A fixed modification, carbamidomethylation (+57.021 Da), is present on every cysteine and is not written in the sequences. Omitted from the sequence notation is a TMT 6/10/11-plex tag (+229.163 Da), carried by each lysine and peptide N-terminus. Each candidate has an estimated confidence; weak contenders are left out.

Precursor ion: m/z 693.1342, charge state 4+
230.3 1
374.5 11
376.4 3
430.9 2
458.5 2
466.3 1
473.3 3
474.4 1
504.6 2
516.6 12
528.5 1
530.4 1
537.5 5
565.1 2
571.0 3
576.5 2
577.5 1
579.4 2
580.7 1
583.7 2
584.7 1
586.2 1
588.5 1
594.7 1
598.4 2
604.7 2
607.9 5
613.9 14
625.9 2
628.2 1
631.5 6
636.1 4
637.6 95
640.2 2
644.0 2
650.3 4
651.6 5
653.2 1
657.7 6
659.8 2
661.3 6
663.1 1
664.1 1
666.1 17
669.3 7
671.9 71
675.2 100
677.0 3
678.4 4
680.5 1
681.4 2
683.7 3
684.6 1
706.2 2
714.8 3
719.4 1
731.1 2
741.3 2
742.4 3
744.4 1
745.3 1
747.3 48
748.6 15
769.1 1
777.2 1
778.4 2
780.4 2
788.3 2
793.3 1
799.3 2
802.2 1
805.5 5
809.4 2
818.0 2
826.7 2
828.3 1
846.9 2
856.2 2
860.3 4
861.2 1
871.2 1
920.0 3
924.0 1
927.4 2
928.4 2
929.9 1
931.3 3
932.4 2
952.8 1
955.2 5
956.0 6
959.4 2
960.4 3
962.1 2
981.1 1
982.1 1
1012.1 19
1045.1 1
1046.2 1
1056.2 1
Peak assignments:
675.2 → b14+++
637.6 → b13+++
747.3 → y7
1012.1 → b14++
613.9 → b12+++
374.5 → y7++
805.5 → b10++
650.3 → y6
860.3 → y8
920.0 → b12++
579.4 → y5
861.2 → y8 iso1
Assignment: HGYEKPTPIQTQAIPAIM[Oxidation]SGR
Match confidence: confident, 99%
Calculated monoisotopic mass: 2768.5049 Da
Explained intensity: 51%
Backbone bonds with an ion: 6 of 20
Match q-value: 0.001
Source protein: Probable ATP-dependent RNA helicase DDX46 (DDX46, Q7L014)

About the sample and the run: Sample organism: Homo sapiens. The sample: run type: fraction series; material: hiPSC-derived pancreatic endocrine cells and adult pancreatic islets (mixed in TMT pool); extract: basic pH reversed-phase peptide fraction. Proteolysis: trypsin. MS instrument: Orbitrap Fusion | fragmentation: CID. Fragment tolerance: 0.5 m/z.